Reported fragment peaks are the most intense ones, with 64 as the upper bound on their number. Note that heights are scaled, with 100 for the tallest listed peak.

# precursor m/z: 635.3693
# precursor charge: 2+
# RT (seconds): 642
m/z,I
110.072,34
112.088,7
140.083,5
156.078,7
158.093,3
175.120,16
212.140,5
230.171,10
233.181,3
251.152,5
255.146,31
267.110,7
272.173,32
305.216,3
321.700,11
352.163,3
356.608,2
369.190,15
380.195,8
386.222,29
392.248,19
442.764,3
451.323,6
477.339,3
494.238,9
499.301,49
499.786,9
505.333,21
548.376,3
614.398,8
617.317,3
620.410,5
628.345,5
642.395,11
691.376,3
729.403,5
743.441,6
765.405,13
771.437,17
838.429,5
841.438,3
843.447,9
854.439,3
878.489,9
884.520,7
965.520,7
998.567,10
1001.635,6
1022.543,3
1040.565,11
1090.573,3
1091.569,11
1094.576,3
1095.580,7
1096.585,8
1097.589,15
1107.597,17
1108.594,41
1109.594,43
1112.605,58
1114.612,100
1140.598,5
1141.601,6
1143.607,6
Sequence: [+304.2071]-SLHELNPR [high, 99%]
PTMs: a TMTpro tag on the N-terminus
Calculated mass: 1268.7162 Da
Share of listed intensity explained: 43%
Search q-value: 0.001
Precursor neutral mass: 1268.724 Da
Peak identities: {"y1": 175.120, "y2": 272.173, "y4": 499.301, "y5": 628.345, "y6": 765.405, "y7": 878.489, "b1": 392.248, "b2": 505.333, "b3": 642.395, "b4": 771.437, "b5": 884.520, "b5++": 442.764, "b6": 998.567, "b6++": 499.786, "y1-NH3": 158.093, "y2-NH3": 255.146, "y3-NH3": 369.190, "a2": 477.339, "a3": 614.398, "a4": 743.441, "LH internal": 251.152, "HE internal": 267.110, "LHE internal": 380.195, "HELN internal": 494.238, "H immonium": 110.072, "R-NH3 immonium": 112.088, "tag ion": 305.216}

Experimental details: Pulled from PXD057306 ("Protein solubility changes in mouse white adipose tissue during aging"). The analysed material came from Mus musculus. Digest: trypsin. How were the spectra acquired? On Q Exactive HF, using HCD.